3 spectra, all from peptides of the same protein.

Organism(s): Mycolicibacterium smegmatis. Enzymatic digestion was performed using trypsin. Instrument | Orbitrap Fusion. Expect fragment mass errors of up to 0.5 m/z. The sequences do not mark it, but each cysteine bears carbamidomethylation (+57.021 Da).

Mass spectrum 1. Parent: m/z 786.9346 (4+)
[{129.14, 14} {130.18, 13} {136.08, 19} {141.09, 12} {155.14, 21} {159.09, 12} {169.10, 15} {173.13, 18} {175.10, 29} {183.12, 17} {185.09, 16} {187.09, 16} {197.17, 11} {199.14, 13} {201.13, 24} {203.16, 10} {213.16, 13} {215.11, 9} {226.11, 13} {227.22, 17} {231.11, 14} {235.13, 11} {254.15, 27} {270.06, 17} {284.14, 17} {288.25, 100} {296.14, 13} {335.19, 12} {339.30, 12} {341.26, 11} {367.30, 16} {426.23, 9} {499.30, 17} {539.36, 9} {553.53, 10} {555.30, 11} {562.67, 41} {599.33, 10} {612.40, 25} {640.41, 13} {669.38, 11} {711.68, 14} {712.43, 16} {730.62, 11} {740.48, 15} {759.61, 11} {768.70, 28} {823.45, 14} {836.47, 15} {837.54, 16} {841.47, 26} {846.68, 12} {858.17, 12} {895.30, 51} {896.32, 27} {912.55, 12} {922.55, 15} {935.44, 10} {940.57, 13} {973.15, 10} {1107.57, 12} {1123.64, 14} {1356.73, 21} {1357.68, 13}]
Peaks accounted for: 175.10 y1+ +R | 288.25 y2+ +L | 1123.64 y9+ | 562.67 y9++ | 846.68 y15++ | 895.30 y16++ +P | 499.30 b4+ | 612.40 b5+ +I | 669.38 b6+ +G | 335.19 b6++ | 740.48 b7+ +A | 841.47 b8+ +T | 940.57 b9+ +V | 1356.73 b13+ | 823.45 b8-H2O+ | 922.55 b9-H2O+ | 129.14 a1+ | 159.09 W immonium | 1357.68 b13+ M+1
Rank 1: RLTQIGATVTEADPGVLTVVPPSWRPDLR 99%

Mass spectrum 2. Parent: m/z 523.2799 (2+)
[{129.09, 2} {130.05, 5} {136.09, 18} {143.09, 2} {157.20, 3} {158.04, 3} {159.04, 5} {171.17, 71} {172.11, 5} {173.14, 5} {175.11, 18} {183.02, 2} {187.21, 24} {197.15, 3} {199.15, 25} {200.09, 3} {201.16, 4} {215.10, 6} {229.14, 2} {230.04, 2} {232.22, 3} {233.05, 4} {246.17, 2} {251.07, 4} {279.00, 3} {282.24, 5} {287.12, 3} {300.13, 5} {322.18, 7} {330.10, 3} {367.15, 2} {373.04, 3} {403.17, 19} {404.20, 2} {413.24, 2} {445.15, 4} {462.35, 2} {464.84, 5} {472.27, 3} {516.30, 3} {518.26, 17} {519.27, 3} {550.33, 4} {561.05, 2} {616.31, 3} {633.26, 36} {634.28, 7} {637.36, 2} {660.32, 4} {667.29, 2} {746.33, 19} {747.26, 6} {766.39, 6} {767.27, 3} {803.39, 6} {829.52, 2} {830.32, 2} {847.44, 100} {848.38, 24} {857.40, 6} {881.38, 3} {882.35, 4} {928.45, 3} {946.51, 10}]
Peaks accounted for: 175.11 y1+ +R | 403.17 y3+ +VE | 518.26 y4+ +D | 633.26 y5+ +D | 746.33 y6+ +L | 847.44 y7+ +T | 946.51 y8+ +V | 199.15 b2+ +VV | 300.13 b3+ +T | 413.24 b4+ +L | 157.20 y1-H2O+ | 158.04 y1-NH3+ | 287.12 y2-NH3+ | 616.31 y5-NH3+ | 928.45 y8-H2O+ | 282.24 b3-H2O+ | 171.17 a2+ | 404.20 y3+ M+1 | 519.27 y4+ M+1 | 634.28 y5+ M+1 | 747.26 y6+ M+1 | 848.38 y7+ M+1
Rank 1: VVTLDDVER 99%

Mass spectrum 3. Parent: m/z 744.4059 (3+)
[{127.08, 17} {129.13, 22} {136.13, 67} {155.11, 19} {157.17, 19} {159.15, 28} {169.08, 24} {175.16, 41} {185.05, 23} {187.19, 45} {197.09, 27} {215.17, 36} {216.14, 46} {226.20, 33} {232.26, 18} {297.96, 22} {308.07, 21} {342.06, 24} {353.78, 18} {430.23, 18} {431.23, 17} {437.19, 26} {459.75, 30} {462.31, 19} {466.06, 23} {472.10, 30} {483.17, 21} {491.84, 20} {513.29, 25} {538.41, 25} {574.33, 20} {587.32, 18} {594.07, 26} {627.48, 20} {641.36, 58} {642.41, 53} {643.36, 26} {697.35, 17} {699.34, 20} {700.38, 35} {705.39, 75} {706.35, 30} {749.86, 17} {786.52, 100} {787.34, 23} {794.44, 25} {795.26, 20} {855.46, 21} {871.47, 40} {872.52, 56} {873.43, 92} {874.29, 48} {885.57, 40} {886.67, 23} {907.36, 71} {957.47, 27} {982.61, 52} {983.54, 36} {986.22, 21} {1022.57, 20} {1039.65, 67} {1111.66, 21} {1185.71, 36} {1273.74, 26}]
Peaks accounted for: 175.16 y1+ +R | 232.26 y2+ +G | 642.41 y6+ | 699.34 y7+ +G | 786.52 y8+ +S | 885.57 y9+ +V | 982.61 y10+ +P | 491.84 y10++ | 1039.65 y11+ +G | 308.07 b3+ +IGH | 437.19 b4+ +E | 794.44 b7+ +VEE | 907.36 b8+ +I | 157.17 y1-H2O+ | 215.17 y2-NH3+ | 643.36 y6+ M+1 | 787.34 y8+ M+1 | 886.67 y9+ M+1 | 983.54 y10+ M+1
Rank 1: IGHEVEEIITAGPVSGPLTVGR 99%

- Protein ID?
  Phenylalanine--tRNA ligase beta subunit (pheT, I7G3K9).

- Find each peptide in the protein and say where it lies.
  IGHEVEEIITAGPVSGPLTVGR (33-54), VVTLDDVER (298-306), RLTQIGATVTEADPGVLTVVPPSWRPDLR (442-470).

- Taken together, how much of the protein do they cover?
  7% of the sequence (60 out of 832 residues).